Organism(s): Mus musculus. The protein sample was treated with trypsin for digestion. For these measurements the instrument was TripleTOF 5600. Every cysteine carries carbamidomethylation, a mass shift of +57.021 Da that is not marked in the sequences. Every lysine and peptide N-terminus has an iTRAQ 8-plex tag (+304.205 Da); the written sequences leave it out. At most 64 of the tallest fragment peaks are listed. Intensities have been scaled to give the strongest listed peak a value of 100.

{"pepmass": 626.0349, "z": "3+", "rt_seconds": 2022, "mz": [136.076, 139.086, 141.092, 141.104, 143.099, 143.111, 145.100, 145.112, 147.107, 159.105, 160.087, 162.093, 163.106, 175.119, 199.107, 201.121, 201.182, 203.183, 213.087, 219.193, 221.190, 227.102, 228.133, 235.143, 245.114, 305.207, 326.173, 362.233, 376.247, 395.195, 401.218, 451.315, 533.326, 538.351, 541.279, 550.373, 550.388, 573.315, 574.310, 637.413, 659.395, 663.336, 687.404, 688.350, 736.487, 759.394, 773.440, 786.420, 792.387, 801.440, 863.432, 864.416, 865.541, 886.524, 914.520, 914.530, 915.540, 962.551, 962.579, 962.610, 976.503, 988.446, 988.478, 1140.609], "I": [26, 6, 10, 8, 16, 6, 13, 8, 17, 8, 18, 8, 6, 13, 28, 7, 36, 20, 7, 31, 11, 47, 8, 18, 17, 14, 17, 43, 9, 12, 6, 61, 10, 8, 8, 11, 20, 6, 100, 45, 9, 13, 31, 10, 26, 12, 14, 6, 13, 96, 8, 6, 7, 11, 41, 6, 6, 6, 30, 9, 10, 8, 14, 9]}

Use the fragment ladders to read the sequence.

At charge 3+, a precursor m/z of 626.0349 gives a neutral mass of 1875.083 Da.

y ladder, read from the C-terminal end, beginning with water plus a proton (19.018):
y1 451.315: +432.297 = K(+304.21)
y2 550.388: +99.073 = V
y3 637.413: +87.025 = S
y4 736.487: +99.074 = V
y5 865.541: +129.054 = E
y6 962.579: +97.038 = P
From the last y ion to the intact peptide (MH+): 913.51 = unidentified residues

From a start of one proton (1.007), the b ions read from the N-terminal end:
b1 362.233: +361.226 = G with the terminal +304.21
b3 574.310: +212.077 = a gap that could be D + P
b4 687.404: +113.094 = L/I
b5 801.440: +114.036 = N
b6 914.520: +113.080 = L/I
b8 1140.609: +226.089 = a gap that could be E + P

Putting the steps together: G[212.077 Da]LNLPEVSVK. This is not a full sequence. I and L are not distinguished.

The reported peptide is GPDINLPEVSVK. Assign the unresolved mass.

PD weighs 212.080, for the gap of 212.077.
Total: 1875.093 Da calculated, 1875.083 Da from the precursor.

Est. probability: 0.99
Fragment matches:
451.315	y1
550.388	y2
637.413	y3
736.487	y4
865.541	y5
962.579	y6
362.233	b1
574.310	b3
687.404	b4
801.440	b5
914.520	b6
1140.609	b8
773.440	a5
886.524	a6
199.107	internal-PE-CO
213.087	internal-PD
227.102	internal-PE
228.133	internal-IN
326.173	internal-PDI